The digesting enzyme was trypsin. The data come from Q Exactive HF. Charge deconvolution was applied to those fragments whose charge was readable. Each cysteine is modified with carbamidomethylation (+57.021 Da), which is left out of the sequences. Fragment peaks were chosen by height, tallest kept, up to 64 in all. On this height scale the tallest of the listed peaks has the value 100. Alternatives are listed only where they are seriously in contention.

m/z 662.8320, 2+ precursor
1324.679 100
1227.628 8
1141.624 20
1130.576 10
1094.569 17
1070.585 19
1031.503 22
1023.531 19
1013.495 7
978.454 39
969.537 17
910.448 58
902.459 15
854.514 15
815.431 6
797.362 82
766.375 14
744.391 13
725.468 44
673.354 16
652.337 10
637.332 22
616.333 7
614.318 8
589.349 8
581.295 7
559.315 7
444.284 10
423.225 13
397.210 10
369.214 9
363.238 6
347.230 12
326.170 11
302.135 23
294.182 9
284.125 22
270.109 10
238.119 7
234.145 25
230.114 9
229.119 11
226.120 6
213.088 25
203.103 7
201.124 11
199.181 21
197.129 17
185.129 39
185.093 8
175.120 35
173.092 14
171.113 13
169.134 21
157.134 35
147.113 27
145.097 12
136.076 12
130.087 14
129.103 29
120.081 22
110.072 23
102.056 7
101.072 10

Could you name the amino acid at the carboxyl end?
Arginine, R.

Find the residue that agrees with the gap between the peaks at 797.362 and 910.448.
The spacing comes out at 113.086. That corresponds to leucine or isoleucine (L/I), residue mass 113.084.

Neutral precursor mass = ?
1323.649 Da, from (m/z − 1.00728) × 2.

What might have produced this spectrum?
{"ETALICGELYR": "very strong, 99%"}

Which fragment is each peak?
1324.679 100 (none)
1227.628 8 (none)
1141.624 20 (none)
1130.576 10 (none)
1094.569 17 (y9)
1070.585 19 (none)
1031.503 22 (none)
1023.531 19 (y8)
1013.495 7 (none)
978.454 39 (none)
969.537 17 (none)
910.448 58 (y7)
902.459 15 (none)
854.514 15 (none)
815.431 6 (none)
797.362 82 (y6)
766.375 14 (none)
744.391 13 (none)
725.468 44 (none)
673.354 16 (none)
652.337 10 (none)
637.332 22 (y5)
616.333 7 (none)
614.318 8 (none)
589.349 8 (none)
581.295 7 (none)
559.315 7 (none)
444.284 10 (none)
423.225 13 (none)
397.210 10 (b4-H2O)
369.214 9 (none)
363.238 6 (none)
347.230 12 (none)
326.170 11 (none)
302.135 23 (b3)
294.182 9 (none)
284.125 22 (b3-H2O)
270.109 10 (none)
238.119 7 (none)
234.145 25 (none)
230.114 9 (none)
229.119 11 (none)
226.120 6 (none)
213.088 25 (b2-H2O)
203.103 7 (a2)
201.124 11 (none)
199.181 21 (none)
197.129 17 (none)
185.129 39 (none)
185.093 8 (none)
175.120 35 (y1)
173.092 14 (none)
171.113 13 (none)
169.134 21 (none)
157.134 35 (none)
147.113 27 (none)
145.097 12 (none)
136.076 12 (immonium Y)
130.087 14 (none)
129.103 29 (none)
120.081 22 (none)
110.072 23 (none)
102.056 7 (a1)
101.072 10 (none)

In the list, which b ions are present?
b3.

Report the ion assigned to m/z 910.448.
That peak, m/z 910.448, is y7: the last 7 residues (ICGELYR), charge 1+.

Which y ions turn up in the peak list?
y1, y5, y6, y7, y8 and y9.

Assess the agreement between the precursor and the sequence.
Error in ppm: +0.1 (calculated m/z 662.8319).